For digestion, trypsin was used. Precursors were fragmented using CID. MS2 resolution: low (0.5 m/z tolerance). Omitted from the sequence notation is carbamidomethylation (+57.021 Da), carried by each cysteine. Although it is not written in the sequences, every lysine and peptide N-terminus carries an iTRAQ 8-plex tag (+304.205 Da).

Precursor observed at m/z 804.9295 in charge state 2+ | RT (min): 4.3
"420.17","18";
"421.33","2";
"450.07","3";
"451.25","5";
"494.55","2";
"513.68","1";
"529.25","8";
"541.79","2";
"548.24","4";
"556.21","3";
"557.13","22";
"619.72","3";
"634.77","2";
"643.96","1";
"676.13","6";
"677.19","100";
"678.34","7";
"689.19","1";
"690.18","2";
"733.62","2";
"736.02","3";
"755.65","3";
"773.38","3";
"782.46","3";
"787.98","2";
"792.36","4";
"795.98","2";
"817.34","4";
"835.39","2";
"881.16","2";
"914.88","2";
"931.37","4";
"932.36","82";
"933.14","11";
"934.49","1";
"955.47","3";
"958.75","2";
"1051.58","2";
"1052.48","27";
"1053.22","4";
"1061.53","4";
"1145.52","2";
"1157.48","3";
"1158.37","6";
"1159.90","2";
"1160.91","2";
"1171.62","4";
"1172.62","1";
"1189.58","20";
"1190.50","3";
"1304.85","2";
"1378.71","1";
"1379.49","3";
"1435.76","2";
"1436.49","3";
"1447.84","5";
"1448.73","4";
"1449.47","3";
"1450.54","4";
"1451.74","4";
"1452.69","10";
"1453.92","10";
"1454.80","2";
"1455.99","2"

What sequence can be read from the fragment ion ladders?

Neutral precursor mass: 1607.844 Da, from m/z 804.9295 at charge 2+.

Reading from the C-terminal end, the y series starts at water plus a proton (19.018):
y1 451.25: +432.23 = K(+304.21)
y3 677.19: +225.94 = a gap (could be E + P, or L/I + L/I, in either order)
y4 792.36: +115.17 = D
y5 955.47: +163.11 = Y
y6 1052.48: +97.01 = P
y7 1189.58: +137.10 = H
From the last y ion up to MH+: 419.27 = D with the terminal +304.21

Take a proton (1.007) as the start and read the b series from the N-terminus:
b1 420.17: +419.16 = D with the terminal +304.21
b2 557.13: +136.96 = H
b4 817.34: +260.21 = a gap (could be E + M, or F + L/I, or L/I + M(+15.99), or P + Y, in either order)
b5 932.36: +115.02 = D
b7 1158.37: +226.01 = a gap (could be E + P, or L/I + L/I, in either order)
Subtracting water and the last b ion from MH+: 432.47 = K(+304.21)

Result: DHPYD[226.01 Da]K, incomplete where a mass is shown.

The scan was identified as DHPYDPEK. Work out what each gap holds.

226.01 Da is PE, whose residues add up to 226.095.
Peptide mass: 1607.840 Da (calculated).

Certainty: 0.99
Matched peaks:
y1 +K 451.25
y3 +PE 677.19
y4 +D 792.36
y5 +Y 955.47
y6 +P 1052.48
y7 +H 1189.58
b1 +D 420.17
b2 +H 557.13
b4 +PY 817.34
b5 +D 932.36
b7 +PE 1158.37
y7-H2O 1171.62
a2 529.25
prec-H2O^2 795.98
b1+i 421.33
y3+i 678.34
y7-H2O+i 1172.62
y7+i 1190.50